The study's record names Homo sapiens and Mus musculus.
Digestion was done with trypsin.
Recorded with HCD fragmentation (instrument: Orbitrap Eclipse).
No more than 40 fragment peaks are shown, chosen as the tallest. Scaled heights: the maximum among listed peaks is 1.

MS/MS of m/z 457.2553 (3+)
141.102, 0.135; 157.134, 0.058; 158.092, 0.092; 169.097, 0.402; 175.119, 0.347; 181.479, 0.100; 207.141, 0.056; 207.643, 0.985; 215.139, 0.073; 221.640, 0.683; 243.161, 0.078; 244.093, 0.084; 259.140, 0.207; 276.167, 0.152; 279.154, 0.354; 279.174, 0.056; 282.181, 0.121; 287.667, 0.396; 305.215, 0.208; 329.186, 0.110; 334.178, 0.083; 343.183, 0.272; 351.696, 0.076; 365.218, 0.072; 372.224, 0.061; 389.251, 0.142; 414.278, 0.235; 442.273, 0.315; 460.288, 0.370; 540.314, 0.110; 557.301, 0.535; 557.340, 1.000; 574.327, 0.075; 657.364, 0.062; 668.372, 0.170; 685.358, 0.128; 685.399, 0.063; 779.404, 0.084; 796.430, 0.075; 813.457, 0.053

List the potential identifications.
[TMTpro]-HDQQPAITR [very strong]

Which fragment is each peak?
y1 +R = 175.119, y2 +T = 276.167, y3 +I = 389.251, y4 +A = 460.288, y5 +P = 557.340, y5++ = 279.174, y6 +Q = 685.399, y7 +Q = 813.457, b1 +[TMTpro]-H = 442.273, b1++ = 221.640, b2 +D = 557.301, b2++ = 279.154, b3 +Q = 685.358, b3++ = 343.183, y1-NH3 = 158.092, y2-NH3 = 259.140, y3-NH3 = 372.224, y5-NH3 = 540.314, y6-NH3 = 668.372, y7-NH3 = 796.430, b3-H2O++ = 334.178, a1 = 414.278, a3 = 657.364, internal-PA-CO = 141.102, internal-PA = 169.097, internal-IT = 215.139, internal-DQ = 244.093, internal-PAI = 282.181, intact tag = 305.215

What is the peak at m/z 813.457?
Peak m/z 813.457 -> y7: the last 7 residues (QQPAITR), charge 1+.